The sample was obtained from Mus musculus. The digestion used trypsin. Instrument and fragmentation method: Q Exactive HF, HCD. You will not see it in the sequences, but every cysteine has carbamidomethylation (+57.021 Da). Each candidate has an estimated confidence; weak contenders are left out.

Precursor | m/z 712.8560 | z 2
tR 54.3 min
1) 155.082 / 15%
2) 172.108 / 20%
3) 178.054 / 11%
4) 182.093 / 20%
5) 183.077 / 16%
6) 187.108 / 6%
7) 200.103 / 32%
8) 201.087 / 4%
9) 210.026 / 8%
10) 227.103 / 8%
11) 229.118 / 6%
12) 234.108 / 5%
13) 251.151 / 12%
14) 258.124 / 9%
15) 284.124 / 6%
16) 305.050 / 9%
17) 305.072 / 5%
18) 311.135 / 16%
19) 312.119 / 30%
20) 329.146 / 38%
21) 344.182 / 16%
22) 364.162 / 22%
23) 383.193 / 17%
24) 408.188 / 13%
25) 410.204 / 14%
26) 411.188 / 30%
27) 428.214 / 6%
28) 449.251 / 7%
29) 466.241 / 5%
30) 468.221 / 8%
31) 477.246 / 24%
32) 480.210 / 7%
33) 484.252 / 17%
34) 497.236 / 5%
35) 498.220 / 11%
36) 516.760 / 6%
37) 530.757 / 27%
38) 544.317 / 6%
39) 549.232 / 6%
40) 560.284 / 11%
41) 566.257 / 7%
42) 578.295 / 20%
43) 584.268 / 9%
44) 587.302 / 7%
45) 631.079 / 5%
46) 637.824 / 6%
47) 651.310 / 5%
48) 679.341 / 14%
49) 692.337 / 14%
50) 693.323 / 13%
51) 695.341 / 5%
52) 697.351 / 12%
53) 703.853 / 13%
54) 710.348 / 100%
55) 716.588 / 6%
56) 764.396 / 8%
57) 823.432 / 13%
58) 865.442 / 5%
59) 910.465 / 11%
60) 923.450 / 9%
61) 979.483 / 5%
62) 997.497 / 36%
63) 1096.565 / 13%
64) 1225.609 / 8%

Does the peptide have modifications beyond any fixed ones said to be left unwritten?
Negative.

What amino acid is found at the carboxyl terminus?
N, asparagine.

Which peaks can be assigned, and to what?
- y2 +TN, 234.108
- y4 +HL, 484.252
- y6 +PE, 710.348
- y7 +I, 823.432
- y8 +S, 910.465
- y9 +S, 997.497
- y10 +V, 1096.565
- y11 +E, 1225.609
- b2 +QA, 200.103
- b3 +E, 329.146
- b4 +V, 428.214
- y4-18, 466.241
- y6-18, 692.337
- y6-17, 693.323
- y9-18, 979.483
- b2-18, 182.093
- b2-17, 183.077
- b3-18, 311.135
- b3-17, 312.119
- b4-18, 410.204
- b4-17, 411.188
- b5-18, 497.236
- b5-17, 498.220
- b6-18, 584.268
- b7-18, 697.351
- b9-18, 923.450
- b10-18^2, 530.757
- b11-18^2, 587.302
- b12-18^2, 637.824
- a2, 172.108
- prec-18^2, 703.853
- VS internal, 187.108
- AE internal, 201.087
- PE internal, 227.103
- EV internal, 229.118
- HL internal, 251.151
- PEH internal, 364.162
- IPEH internal, 477.246
- PEHLT internal, 578.295

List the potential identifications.
QAEVSSIPEHLTN, near certain, 99%